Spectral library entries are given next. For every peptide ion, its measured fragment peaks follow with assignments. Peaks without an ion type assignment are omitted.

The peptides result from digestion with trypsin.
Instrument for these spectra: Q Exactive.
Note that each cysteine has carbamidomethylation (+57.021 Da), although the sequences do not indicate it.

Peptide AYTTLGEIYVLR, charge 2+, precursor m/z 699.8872
136.076 906 immonium Y
158.093 105 y1-NH3
175.120 298 y1
185.092 193 internal TT-H2O
187.072 44 internal GE
187.144 113 internal TL-CO
203.103 101 internal TT
207.113 582 a2
215.139 64 internal TL
217.100 145 b2-H2O
235.108 296 b2
271.176 76 y2-NH3
288.203 62 y2
300.154 166 internal LGE
318.146 82 b3-H2O
336.156 43 b3
387.275 46 y3
419.192 98 b4-H2O
463.217 36 internal GEIY
550.341 130 y4
663.421 204 y5
792.461 95 y6
849.487 999 y7
962.568 401 y8
1063.616 284 y9
1164.679 129 y10
P(correct): 0.99